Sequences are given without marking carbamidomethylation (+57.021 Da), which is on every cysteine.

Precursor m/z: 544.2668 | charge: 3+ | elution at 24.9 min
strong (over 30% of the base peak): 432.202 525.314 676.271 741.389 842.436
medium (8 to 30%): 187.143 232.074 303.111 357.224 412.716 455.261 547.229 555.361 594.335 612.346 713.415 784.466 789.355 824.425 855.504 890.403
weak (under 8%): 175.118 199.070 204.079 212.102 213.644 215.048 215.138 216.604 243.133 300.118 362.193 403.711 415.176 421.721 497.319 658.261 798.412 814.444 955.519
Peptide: RVTPASETLEDPCR
Probability: 0.99
Mods: only the fixed ones | Molecular formula: C66H111N21O25S | Calculated mass: 1629.7781 Da | Bonds covered: 9 of 13 | Protein: Transforming acidic coiled-coil-containing protein 3 (TACC3, Q9Y6A5) | Species: Homo sapiens | Residues the ladder does not order: R1-T3, P4-A5, P12-C13
Assignments: 432.20 -> y3+; 676.27 -> y5+; 741.39 -> b7+; 842.44 -> b8+; 525.31 -> b5+; 547.23 -> y4+; 824.43 -> b8-H2O+; 789.36 -> y6+; 612.35 -> b6+; 890.40 -> y7+; 594.34 -> b6-H2O+; 357.22 -> b3+; 412.72 -> b8-H2O++; 187.14 -> TL-CO internal; 216.60 -> y3++; 175.12 -> y1+; 421.72 -> b8++; 215.14 -> TL internal; 955.52 -> b9+; 814.44 -> a8+; 415.18 -> y3-NH3+; 497.32 -> a5+; 362.19 -> b7-H2O++; 658.26 -> y5-H2O+; 243.13 -> LE internal
Probable co-eluting peptide: ACAAGTPAVIR/2 at m/z 543.79, with 232.07 -> b2+; 303.11 -> b3+; 555.36 -> y5+; 784.47 -> y8+; 855.50 -> y9+

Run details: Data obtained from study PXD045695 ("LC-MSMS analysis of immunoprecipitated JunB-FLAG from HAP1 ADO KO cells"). This sample is of Homo sapiens origin. Sample details: strain: HAP1; material: cells; genotype: ADO knockout, transfected with JUNB-FLAG plasmid; health: chronic myelogenous leukemia derived cell line; treatment: non-targeting control siRNA; dose: 25 nM siRNA; medium: IMDM; extract: JUNB-FLAG immunoprecipitation (Flag-Trap), Arg-C digest. The instrument was Orbitrap Eclipse, and the fragmentation method was HCD.